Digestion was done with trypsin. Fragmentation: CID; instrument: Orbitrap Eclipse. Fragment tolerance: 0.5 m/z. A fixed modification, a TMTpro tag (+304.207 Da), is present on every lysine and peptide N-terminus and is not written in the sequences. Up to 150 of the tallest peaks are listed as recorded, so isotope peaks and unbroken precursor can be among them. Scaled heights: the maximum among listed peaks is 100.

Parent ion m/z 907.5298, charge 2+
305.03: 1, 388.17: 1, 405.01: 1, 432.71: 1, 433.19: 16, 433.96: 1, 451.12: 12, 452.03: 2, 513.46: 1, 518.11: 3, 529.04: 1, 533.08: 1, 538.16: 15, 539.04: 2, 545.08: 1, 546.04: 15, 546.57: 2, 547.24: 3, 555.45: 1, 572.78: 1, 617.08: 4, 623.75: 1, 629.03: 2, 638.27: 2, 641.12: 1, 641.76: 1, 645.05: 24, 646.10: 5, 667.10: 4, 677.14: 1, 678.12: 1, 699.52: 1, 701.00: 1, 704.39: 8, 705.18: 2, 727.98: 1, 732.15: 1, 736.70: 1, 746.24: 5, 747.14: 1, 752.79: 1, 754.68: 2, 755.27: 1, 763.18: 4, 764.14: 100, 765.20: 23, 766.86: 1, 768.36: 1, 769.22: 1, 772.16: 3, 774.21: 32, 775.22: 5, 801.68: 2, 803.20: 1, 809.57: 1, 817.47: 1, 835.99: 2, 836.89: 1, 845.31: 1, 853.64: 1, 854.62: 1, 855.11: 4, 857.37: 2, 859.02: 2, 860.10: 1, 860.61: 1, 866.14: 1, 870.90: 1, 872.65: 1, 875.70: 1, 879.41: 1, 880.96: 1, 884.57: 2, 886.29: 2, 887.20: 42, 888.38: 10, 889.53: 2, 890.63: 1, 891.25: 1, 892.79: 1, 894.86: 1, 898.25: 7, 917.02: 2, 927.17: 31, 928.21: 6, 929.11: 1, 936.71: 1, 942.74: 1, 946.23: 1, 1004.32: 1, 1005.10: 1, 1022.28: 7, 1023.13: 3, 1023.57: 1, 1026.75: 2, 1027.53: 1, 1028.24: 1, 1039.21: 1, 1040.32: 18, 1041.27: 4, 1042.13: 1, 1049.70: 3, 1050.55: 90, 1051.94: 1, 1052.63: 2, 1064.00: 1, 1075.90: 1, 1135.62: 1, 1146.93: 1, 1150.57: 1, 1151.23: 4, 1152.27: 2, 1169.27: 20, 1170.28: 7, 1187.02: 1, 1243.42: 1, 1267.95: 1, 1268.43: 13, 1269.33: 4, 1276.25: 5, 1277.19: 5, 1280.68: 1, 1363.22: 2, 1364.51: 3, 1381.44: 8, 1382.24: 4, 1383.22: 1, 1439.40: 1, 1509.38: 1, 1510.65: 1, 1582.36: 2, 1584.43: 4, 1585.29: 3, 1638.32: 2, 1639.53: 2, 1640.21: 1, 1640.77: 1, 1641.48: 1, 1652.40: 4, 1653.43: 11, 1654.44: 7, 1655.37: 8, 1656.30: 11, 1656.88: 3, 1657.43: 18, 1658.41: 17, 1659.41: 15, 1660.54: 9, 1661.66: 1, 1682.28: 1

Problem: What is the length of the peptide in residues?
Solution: 10 amino acid residues.

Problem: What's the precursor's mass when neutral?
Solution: By the relation M = (m/z − 1.00728) × 2, M is 1813.045 Da.

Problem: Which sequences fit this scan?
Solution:
1) QLVELYPESK (confidence 99%)

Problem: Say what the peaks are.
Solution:
  451.12 y1
  538.16 y2
  667.10 y3
  764.14 y4
  927.17 y5
  1040.32 y6
  1169.27 y7
  1268.43 y8
  1381.44 y9
  433.19 b1
  546.04 b2
  645.05 b3
  774.21 b4
  887.20 b5
  1050.55 b6
  1276.25 b8
  1151.23 y7-H2O
  1364.51 y9-NH3
  518.11 a2
  617.08 a3
  898.25 precursor-H2O++
  452.03 y1 M+1
  539.04 y2 M+1
  646.10 b3 M+1
  765.20 y4 M+1
  775.22 b4 M+1
  888.38 b5 M+1
  928.21 y5 M+1
  1041.27 y6 M+1
  1152.27 y7-H2O M+1
  1170.28 y7 M+1
  1269.33 y8 M+1
  1277.19 b8 M+1

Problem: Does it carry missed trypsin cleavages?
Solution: Zero.

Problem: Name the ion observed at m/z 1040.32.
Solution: The annotation at m/z 1040.32 is y6, which stands for the last 6 residues (LYPESK), charge 1+.